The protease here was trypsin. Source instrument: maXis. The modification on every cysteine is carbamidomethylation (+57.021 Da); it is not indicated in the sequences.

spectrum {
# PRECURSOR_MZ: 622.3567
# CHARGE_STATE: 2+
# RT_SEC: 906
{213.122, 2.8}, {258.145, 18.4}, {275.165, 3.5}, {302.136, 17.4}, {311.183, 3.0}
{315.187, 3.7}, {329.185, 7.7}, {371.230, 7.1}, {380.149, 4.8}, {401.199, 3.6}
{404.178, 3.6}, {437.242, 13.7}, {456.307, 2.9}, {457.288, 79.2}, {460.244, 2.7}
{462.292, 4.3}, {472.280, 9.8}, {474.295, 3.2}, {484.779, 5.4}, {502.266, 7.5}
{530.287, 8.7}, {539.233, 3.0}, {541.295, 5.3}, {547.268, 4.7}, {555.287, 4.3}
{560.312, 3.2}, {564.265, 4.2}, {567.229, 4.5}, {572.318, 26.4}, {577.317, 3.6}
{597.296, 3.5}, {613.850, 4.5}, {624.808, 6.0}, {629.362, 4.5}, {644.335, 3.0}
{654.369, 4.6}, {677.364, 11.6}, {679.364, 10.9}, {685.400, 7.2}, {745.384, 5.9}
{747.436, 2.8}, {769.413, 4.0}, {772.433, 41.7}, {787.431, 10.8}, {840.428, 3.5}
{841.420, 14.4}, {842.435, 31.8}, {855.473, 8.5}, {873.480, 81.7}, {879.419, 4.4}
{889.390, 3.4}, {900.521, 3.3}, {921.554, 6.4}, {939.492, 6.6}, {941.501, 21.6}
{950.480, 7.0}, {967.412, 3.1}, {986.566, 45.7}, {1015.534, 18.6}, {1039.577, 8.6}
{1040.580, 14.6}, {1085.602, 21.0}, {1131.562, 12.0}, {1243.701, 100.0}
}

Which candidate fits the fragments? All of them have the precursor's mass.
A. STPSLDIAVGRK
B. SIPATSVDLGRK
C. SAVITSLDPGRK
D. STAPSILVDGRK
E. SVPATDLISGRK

Pick C, SAVITSLDPGRK. Ion matches (b and y): 1 for A, 1 for B, 12 for C, 1 for D and 1 for E.

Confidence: 0.99
Peak labels: 1243.701 (precursor) | 873.480 (y8) | 457.288 (y4) | 986.566 (y9) | 772.433 (y7) | 572.318 (y5) | 941.501 (b10) | 258.145 (b3) | 437.242 (y8 2+) | 787.431 (b8) | 472.280 (b5) | 855.473 (y8-H2O) | 685.400 (y6) | 371.230 (b4) | 484.779 (y9-H2O 2+) | 541.295 (b6-H2O) | 613.850 (precursor-NH3 2+) | 555.287 (y5-NH3) | 769.413 (b8-H2O) | 311.183 (PGR internal)
Further peaks fit a co-eluting peptide: SDVVYTDWKK (2+), giving 302.136 (b3) | 564.265 (b5) | 677.364 (y5) | 840.428 (y6) | 939.492 (y7)